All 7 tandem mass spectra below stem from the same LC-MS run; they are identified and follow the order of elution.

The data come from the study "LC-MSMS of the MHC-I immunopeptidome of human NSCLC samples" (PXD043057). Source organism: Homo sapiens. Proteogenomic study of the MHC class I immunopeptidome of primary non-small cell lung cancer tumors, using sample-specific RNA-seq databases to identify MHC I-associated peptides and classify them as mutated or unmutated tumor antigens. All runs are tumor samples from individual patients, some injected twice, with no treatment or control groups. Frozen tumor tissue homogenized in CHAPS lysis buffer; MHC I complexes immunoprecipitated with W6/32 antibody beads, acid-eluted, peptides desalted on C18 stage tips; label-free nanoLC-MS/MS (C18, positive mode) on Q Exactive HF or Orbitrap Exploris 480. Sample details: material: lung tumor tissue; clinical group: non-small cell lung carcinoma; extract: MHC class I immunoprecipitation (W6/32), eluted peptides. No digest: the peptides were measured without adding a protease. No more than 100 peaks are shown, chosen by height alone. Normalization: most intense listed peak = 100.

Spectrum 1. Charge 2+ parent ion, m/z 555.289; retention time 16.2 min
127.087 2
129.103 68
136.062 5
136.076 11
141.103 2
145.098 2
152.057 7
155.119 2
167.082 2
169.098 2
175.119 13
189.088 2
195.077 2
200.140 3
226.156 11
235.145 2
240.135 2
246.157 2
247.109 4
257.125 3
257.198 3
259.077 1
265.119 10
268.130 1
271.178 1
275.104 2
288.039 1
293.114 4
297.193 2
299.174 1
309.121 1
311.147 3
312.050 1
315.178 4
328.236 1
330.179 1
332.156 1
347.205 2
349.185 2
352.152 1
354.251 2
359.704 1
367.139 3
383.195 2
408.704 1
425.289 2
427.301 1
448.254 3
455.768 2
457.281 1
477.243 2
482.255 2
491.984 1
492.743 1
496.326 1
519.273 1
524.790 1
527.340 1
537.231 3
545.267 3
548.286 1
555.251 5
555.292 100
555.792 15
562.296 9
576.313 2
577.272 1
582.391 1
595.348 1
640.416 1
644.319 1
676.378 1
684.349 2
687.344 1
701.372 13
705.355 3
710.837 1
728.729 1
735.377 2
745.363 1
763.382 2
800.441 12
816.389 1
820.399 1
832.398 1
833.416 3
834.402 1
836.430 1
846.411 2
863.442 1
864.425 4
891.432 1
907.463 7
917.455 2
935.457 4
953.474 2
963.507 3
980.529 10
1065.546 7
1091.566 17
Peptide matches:
1. EYVRNTTAR (prob. 0.99)
Measured neutral mass: 1108.563 Da
Assignments:
mz,ion
136.076,imm. Y
175.119,y1
246.157,y2
265.119,a2
275.104,b2-H2O
293.114,b2
330.179,y3-NH3
347.205,y3
359.704,y6^2
448.254,y4
482.255,y8-NH3^2
545.267,y5-NH3
548.286,b4
555.292,precursor^2
555.792,precursor^2 iso1
562.296,y5
644.319,b5-H2O
701.372,y6-NH3
735.377,a6
745.363,b6-H2O
763.382,b6
800.441,y7-NH3
836.430,a7
846.411,b7-H2O
864.425,b7
907.463,a8
917.455,b8-H2O
935.457,b8
963.507,y8-NH3
980.529,y8

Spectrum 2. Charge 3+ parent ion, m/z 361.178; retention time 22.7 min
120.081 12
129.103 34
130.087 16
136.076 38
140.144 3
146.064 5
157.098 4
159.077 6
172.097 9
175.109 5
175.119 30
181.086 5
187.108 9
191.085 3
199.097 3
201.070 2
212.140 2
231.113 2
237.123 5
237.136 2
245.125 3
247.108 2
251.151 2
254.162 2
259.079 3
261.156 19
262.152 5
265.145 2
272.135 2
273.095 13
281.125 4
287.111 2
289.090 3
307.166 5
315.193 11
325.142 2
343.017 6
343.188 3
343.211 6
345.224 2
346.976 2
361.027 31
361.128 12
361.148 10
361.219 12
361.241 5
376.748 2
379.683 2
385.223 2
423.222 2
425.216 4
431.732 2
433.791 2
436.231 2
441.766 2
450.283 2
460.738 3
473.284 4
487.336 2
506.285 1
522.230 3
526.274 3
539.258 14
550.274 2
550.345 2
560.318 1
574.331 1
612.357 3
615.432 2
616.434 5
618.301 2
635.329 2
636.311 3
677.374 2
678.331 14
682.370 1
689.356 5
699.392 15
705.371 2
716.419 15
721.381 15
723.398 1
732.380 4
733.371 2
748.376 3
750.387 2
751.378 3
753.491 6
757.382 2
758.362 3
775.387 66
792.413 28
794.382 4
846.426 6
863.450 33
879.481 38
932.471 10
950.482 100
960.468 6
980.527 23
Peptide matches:
1. MSAPRNYSR (prob. 0.99)
Measured neutral mass: 1080.512 Da
Assignments:
mz,ion
136.076,imm. Y
159.077,internal SA
175.119,y1
191.085,a2
201.070,b2-H2O
245.125,y2-NH3
254.162,internal PR
262.152,y2
423.222,y7-H2O^2
425.216,y3
522.230,y4-NH3
539.258,y4
618.301,internal PRNYS
678.331,y5-NH3
775.387,y6-NH3
792.413,y6
846.426,y7-NH3
863.450,y7
932.471,y8-H2O
950.482,y8

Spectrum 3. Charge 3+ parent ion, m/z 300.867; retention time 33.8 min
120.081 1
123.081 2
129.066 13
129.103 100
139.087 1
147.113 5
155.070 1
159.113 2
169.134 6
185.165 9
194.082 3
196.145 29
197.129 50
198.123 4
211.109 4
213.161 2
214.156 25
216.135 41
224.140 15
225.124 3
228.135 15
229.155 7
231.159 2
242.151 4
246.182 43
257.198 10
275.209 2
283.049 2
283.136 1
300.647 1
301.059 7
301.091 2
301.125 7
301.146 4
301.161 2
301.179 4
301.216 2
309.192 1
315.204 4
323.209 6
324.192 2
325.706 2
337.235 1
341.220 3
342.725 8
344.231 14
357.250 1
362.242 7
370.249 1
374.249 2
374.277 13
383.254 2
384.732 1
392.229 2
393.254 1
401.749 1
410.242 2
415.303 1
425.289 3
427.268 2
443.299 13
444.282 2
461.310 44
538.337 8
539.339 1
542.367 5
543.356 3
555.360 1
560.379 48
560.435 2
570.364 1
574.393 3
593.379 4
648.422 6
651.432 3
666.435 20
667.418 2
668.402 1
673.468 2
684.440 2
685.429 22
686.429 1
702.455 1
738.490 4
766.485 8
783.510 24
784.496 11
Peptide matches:
1. VQIVSKKV (prob. 0.99)
Measured neutral mass: 899.579 Da
Assignments:
mz,ion
211.109,b2-NH3
228.135,b2
229.155,y2-NH3
231.159,y4^2
246.182,y2
315.204,internal VSK
323.209,b3-H2O
324.192,b3-NH3
337.235,y6^2
341.220,b3
344.231,internal SKK
357.250,y3-NH3
374.277,y3
383.254,b7-H2O^2
443.299,y4-H2O
444.282,y4-NH3
461.310,y4
542.367,y5-H2O
543.356,y5-NH3
560.379,y5
673.468,y6
766.485,b7-NH3
783.510,b7
784.496,y7-NH3

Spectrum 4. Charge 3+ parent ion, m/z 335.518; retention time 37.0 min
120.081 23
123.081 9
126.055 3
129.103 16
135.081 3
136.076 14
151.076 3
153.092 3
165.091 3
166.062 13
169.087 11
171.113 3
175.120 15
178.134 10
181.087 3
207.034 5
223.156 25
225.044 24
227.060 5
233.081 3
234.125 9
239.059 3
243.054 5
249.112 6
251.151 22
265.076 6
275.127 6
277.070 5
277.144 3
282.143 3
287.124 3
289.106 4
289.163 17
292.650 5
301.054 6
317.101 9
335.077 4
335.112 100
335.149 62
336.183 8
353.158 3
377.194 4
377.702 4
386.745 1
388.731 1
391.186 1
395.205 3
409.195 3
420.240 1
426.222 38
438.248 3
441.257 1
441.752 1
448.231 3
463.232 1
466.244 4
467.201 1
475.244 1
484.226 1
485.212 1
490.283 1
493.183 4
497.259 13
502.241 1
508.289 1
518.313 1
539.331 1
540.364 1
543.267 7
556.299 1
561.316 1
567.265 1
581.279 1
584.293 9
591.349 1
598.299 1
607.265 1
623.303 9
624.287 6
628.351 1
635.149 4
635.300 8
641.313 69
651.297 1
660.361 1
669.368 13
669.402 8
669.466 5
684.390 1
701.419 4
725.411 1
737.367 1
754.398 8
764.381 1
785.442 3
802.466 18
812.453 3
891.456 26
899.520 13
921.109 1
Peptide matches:
1. LHIGSAHNR (prob. 0.99)
Measured neutral mass: 1003.532 Da
Assignments:
mz,ion
171.113,internal IG
175.120,y1
223.156,a2
251.151,b2
289.163,y2
292.650,y5^2
353.158,internal GSAH
377.702,y7^2
395.205,internal HIGS
409.195,y3-NH3
426.222,y3
490.283,b5-H2O
497.259,y4
508.289,b5
561.316,b6-H2O
567.265,y5-NH3
584.293,y5
623.303,y6-H2O
624.287,y6-NH3
641.313,y6
737.367,y7-NH3
754.398,y7
891.456,y8

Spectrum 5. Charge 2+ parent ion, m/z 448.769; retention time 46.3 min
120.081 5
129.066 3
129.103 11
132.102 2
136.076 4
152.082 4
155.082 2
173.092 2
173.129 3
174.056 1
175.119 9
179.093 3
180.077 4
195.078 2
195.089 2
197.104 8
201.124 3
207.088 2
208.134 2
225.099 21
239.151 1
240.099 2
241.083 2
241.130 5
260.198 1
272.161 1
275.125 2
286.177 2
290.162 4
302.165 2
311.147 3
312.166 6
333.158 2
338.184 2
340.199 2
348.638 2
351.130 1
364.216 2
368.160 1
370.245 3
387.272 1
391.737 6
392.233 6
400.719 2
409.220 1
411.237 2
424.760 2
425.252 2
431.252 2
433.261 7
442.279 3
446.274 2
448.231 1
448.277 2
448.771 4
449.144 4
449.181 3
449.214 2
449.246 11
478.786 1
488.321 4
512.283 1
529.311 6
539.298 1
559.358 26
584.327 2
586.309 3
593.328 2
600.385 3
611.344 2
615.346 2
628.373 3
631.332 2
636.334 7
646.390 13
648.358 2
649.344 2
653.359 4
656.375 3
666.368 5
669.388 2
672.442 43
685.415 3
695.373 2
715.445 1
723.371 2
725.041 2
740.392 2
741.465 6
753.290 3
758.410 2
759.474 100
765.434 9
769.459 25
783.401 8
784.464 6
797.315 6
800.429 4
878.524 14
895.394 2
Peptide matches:
1. HSIATRVI (prob. 0.99)
Measured neutral mass: 895.523 Da
Assignments:
mz,ion
132.102,y1
155.082,internal AT-H2O
173.092,internal AT
173.129,internal SI-CO
197.104,a2
201.124,internal SI
207.088,b2-H2O
225.099,b2
272.161,internal SIA
286.177,internal IAT
338.184,b3
370.245,y3-NH3
387.272,y3
409.220,b4
442.279,internal IATR
448.771,precursor^2
488.321,y4
559.358,y5
648.358,b6-H2O
649.344,b6-NH3
666.368,b6
672.442,y6
741.465,y7-H2O
759.474,y7
765.434,b7

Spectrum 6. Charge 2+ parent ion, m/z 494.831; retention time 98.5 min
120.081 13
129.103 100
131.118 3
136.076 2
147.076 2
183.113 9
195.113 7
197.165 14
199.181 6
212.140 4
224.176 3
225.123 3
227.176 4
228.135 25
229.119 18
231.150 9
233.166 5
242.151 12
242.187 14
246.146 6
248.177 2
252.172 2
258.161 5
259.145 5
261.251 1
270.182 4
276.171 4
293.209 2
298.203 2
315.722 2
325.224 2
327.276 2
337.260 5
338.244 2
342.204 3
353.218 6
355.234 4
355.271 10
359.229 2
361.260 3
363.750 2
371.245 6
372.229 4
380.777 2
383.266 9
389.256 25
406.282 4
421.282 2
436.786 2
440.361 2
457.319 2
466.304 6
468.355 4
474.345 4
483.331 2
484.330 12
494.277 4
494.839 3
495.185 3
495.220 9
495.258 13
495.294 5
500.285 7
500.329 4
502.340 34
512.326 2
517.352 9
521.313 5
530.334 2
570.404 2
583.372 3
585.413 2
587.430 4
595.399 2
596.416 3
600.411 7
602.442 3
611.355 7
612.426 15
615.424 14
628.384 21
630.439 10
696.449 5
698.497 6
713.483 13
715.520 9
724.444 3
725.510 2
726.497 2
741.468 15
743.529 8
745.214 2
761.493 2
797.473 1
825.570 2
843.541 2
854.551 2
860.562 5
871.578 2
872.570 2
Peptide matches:
1. KFLKILQV (prob. 0.99)
Measured neutral mass: 987.647 Da
Assignments:
mz,ion
120.081,imm. F
228.135,y2-H2O
229.119,y2-NH3
246.146,y2
248.177,a2
258.161,b2-H2O
259.145,b2-NH3
276.171,b2
315.722,b5^2
342.204,y3-NH3
355.234,internal ILQ
355.271,internal LKI
359.229,y3
361.260,a3
363.750,b6-NH3^2
371.245,b3-H2O
372.229,b3-NH3
389.256,b3
468.355,internal LKIL
483.331,internal KILQ
500.329,b4-NH3
502.340,internal FLKI
517.352,b4
600.411,y5
602.442,a5
612.426,b5-H2O
630.439,b5
725.510,b6-H2O
726.497,b6-NH3
843.541,y7-NH3
854.551,b7-NH3
860.562,y7
871.578,b7

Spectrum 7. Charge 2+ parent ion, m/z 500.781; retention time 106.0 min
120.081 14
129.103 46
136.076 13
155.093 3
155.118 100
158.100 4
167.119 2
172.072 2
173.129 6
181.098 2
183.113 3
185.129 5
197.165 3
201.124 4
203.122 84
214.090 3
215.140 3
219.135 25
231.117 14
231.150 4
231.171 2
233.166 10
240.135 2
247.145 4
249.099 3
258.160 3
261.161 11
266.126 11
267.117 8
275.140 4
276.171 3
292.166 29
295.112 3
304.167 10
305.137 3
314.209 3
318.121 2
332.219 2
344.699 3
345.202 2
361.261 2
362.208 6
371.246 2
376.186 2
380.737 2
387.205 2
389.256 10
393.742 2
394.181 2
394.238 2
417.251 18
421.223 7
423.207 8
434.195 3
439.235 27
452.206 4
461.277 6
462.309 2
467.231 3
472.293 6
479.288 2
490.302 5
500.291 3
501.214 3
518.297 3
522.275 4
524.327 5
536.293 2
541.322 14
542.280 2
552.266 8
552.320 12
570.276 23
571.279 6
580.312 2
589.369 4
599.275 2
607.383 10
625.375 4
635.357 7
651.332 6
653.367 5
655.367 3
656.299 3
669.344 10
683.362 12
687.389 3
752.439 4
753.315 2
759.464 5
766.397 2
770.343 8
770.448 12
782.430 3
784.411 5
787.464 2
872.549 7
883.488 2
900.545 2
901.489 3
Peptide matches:
1. VMYKFLTV (prob. 0.99)
Measured neutral mass: 999.547 Da
Assignments:
mz,ion
120.081,imm. F
136.076,imm. Y
201.124,y2-H2O
203.122,a2
219.135,y2
231.117,b2
314.209,y3-H2O
332.219,y3
362.208,internal FLT
389.256,internal KFL
394.181,b3
423.207,internal MYK
439.235,internal YKF
461.277,y4-H2O
479.288,y4
490.302,internal KFLT
522.275,b4
552.320,internal YKFL
570.276,internal MYKF
571.279,internal MYKF iso1
589.369,y5-H2O
607.383,y5
651.332,b5-H2O
669.344,b5
752.439,y6-H2O
770.448,y6
782.430,b6
901.489,y7